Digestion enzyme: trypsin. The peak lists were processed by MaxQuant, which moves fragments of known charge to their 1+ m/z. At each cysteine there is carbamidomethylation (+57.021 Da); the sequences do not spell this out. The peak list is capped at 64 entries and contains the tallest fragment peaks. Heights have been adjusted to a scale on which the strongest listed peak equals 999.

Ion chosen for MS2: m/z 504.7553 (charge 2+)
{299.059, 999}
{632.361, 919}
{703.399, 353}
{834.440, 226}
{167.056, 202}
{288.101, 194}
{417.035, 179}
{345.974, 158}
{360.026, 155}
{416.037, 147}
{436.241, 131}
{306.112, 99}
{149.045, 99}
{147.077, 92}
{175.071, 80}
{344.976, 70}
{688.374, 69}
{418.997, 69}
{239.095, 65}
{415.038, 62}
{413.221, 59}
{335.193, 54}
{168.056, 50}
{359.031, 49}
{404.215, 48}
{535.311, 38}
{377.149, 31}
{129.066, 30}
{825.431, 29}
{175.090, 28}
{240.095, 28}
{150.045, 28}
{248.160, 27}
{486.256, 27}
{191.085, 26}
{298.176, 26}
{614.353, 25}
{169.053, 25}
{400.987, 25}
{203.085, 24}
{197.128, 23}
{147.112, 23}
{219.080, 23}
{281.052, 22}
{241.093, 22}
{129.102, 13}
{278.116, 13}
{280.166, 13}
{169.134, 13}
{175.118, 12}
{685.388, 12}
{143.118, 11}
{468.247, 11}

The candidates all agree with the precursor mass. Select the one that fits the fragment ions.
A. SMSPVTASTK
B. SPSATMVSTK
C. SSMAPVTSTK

C fits best.

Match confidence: 0.99
Identified fragments: 129.102 [y1-H2O] | 147.077 [a2] | 147.112 [y1] | 169.134 [int. PV-CO] | 175.071 [b2] | 175.090 [int. MA-CO] | 191.085 [int. SM-CO] | 197.128 [int. PV] | 203.085 [int. MA] | 219.080 [int. SM] | 248.160 [y2] | 278.116 [a3] | 280.166 [int. PVT-H2O] | 288.101 [b3-H2O] | 298.176 [int. PVT] | 306.112 [b3] | 335.193 [y3] | 377.149 [b4] | 436.241 [y4] | 486.256 [int. PVTST] | 535.311 [y5] | 614.353 [y6-H2O] | 632.361 [y6] | 685.388 [y7-H2O] | 703.399 [y7] | 834.440 [y8]